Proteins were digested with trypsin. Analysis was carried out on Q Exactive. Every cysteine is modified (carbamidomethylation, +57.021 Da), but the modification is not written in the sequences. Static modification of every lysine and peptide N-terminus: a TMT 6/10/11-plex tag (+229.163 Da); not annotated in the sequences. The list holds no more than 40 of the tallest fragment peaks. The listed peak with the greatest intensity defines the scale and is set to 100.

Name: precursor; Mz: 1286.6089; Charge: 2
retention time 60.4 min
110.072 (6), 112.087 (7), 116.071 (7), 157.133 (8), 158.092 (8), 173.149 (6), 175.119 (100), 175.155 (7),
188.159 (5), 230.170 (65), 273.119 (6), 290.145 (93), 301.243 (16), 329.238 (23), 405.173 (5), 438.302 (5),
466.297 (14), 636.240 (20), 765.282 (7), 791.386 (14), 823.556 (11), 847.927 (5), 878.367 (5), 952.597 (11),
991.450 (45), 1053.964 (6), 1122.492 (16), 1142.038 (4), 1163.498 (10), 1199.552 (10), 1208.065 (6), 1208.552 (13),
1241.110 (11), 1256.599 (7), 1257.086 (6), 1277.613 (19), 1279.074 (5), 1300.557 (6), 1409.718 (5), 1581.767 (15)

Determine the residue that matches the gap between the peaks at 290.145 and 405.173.
Taking the difference yields 115.028, in agreement with aspartate (D), residue mass 115.027.

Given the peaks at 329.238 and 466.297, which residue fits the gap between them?
Gap 137.059: histidine (H), residue mass 137.059.

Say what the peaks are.
175.119 -> y1, 290.145 -> y2, 405.173 -> y3, 636.240 -> y5, 765.282 -> y6, 878.367 -> y7, 991.450 -> y8, 1163.498 -> y10, 1300.557 -> y11, 1053.964 -> y15²⁺, 1122.492 -> y16²⁺, 329.238 -> b1, 466.297 -> b2, 823.556 -> b3, 952.597 -> b4, 1409.718 -> b7, 1581.767 -> b9, 791.386 -> b9²⁺, 847.927 -> b10²⁺, 1142.038 -> b15²⁺, 1199.552 -> b16²⁺, 158.092 -> y1-NH3, 273.119 -> y2-NH3, 301.243 -> a1, 438.302 -> a2, 1277.613 -> prec-H2O²⁺, 110.072 -> Imm-H, 112.087 -> Imm-R-NH3, 230.170 -> whole tag

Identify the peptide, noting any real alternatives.
VHKECCHGDLLECADDR, almost certain